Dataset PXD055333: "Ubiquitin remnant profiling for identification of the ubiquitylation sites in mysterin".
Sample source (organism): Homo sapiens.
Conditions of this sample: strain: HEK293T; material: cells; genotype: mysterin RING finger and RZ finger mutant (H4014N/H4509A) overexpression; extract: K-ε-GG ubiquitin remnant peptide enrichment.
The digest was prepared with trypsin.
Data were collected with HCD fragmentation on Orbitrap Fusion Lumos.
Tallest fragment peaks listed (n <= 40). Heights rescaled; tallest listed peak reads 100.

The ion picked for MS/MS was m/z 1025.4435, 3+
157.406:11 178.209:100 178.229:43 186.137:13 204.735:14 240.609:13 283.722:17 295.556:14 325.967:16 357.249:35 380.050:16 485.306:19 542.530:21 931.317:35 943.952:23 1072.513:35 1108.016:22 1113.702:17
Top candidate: (pyro)-QSC(cam)EEENAGAEDQDGEGEGSK(gg)TALQPLK (prob. 60%)
Matched peaks: 1072.513 -> y20++, 931.317 -> b8+, 357.249 -> y3+, 943.952 -> y17++, 1108.016 -> y21++, 485.306 -> y4+